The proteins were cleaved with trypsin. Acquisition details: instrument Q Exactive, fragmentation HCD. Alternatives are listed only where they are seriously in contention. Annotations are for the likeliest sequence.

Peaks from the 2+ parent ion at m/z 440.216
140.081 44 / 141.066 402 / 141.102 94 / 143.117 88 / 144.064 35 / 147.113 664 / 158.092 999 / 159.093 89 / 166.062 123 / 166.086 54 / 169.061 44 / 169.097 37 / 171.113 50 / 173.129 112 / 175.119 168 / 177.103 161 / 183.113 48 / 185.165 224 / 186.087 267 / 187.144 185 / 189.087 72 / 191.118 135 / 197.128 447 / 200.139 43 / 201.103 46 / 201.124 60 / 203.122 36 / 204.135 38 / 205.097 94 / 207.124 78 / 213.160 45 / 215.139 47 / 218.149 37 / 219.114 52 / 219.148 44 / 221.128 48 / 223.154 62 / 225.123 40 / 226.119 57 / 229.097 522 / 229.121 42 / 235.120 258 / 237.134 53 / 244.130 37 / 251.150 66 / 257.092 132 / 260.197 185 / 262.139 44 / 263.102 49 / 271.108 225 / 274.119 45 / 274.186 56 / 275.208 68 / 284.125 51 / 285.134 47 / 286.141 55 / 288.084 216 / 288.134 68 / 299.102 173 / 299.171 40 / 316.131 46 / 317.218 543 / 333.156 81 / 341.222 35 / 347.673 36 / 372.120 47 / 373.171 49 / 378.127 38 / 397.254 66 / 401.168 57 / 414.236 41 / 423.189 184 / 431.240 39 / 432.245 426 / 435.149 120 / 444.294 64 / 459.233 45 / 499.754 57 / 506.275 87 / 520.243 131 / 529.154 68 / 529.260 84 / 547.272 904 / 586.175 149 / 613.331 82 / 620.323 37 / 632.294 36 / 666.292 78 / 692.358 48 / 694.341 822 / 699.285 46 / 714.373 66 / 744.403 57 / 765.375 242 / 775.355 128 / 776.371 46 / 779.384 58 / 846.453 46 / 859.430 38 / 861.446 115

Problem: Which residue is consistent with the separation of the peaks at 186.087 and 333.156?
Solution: The peaks are 147.069 apart, matching phenylalanine (F) with residue mass 147.068.

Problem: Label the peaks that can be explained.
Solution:
ion	m/z
internal GL-CO	143.12
y1	147.11
a2	158.09
b2-NH3	169.06
internal GL	171.11
b2	186.09
internal AF-CO	191.12
internal AF	219.11
y2	260.20
internal FD	263.10
internal DGL	286.14
internal DDG	288.08
b3-NH3	316.13
y3	317.22
b3	333.16
y6^2	347.67
internal FDD	378.13
internal DDGL	401.17
y4-H2O	414.24
y4	432.25
internal FDDG	435.15
y5-H2O	529.26
y5	547.27
y6	694.34
y7	765.38

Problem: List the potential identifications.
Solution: NAFDDGLK [99%]

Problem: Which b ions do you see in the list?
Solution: b2 and b3.

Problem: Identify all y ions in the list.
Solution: y1, y2, y3, y4, y5, y6 and y7.